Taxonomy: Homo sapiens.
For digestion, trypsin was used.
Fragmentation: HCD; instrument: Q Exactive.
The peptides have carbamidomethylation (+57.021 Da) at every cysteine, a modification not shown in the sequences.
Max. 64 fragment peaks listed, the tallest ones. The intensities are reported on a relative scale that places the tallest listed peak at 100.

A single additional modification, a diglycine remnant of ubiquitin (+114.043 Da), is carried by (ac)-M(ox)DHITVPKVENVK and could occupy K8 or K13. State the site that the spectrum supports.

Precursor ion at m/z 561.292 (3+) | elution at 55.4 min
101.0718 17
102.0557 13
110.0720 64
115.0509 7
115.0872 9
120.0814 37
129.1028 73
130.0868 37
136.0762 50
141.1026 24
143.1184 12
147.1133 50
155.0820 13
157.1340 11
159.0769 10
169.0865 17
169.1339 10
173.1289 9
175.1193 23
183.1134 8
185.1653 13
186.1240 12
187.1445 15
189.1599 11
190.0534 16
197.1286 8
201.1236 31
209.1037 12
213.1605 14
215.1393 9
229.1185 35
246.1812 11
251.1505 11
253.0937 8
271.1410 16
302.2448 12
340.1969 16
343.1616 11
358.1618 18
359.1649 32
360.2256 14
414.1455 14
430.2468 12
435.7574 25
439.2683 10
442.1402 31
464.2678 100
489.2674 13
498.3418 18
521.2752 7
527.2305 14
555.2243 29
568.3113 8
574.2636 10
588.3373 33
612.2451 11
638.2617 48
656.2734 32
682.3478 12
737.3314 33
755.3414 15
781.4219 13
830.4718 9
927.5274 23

With the modification at K8, the peptide reads (ac)-M(ox)DHITVPK(gg)VENVK. Compatible with y1 at 147.1133, y4 at 489.2674 and y5 at 588.3373: K8. Not compatible: K13.

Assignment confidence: high, 99%
Peak labels: y7(2+) = 464.2678, y1-18 = 129.1028, imm. H = 110.0720, y1 = 147.1133, b5-18 = 638.2617, y1-17 = 130.0868, int VE = 229.1185, y5 = 588.3373, b6-18 = 737.3314, b5 = 656.2734, b3 = 442.1402, int TV = 201.1236, b4 = 555.2243, y7 = 927.5274, int PK(gg) = 340.1969, b1 = 190.0534, b6 = 755.3414, int IT-28 = 187.1445, a4 = 527.2305, y3 = 360.2256, a3 = 414.1455, y4 = 489.2674, imm. E = 102.0557, int PK(gg)VENV = 781.4219, y2 = 246.1812, int VEN = 343.1616, int HI = 251.1505, int VPK(gg) = 439.2683, int VP-28 = 169.1339, int IT = 215.1393, y6 = 830.4718, int TV-28 = 173.1289, int DH = 253.0937, int VP = 197.1286, int TV-18 = 183.1134, int PK(gg)VE = 568.3113